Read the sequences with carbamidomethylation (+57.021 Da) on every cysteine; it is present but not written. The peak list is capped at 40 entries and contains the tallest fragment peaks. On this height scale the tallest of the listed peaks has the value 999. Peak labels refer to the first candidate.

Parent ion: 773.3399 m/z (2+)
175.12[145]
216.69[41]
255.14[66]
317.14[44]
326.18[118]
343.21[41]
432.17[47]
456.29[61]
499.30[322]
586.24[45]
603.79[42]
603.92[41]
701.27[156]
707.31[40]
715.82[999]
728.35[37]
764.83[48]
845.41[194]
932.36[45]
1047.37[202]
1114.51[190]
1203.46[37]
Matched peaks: 175.12 [y(1)], 317.14 [int. CR], 326.18 [y(3)-NH3], 343.21 [y(3)], 432.17 [b(3)], 499.30 [y(5)], 586.24 [b(5)], 701.27 [b(6)], 707.31 [y(14)-NH3++], 715.82 [y(14)++], 764.83 [precursor-NH3++], 845.41 [y(9)], 932.36 [b(9)], 1047.37 [b(10)], 1114.51 [y(12)], 1203.46 [b(12)]
Candidate: DCRPGDSGSDGVPAR
Estimated confidence: 99%
Modified residues: only the fixed ones
Chemical formula: C59H96N22O25S
Monoisotopic mass: 1544.6638 Da
Mass error: +1.0 ppm
Bond coverage: 8 of 14
Protein: Ferric uptake regulation protein (Ferric uptake regulator) (fur, Q0RKZ3)
Residues: 134-148
Organism: Frankia alni
Measured neutral mass: 1544.665 Da
Order taken from the database: C2-R3, P4-G5, S7-S9, G11-V12, P13-A14

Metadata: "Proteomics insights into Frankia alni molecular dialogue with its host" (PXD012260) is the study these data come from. The biological source of the sample is Frankia alni ACN14a. Recorded for this sample: strain: ACN14a. The enzyme used for digestion was trypsin. Mass spectrometer used: Q Exactive.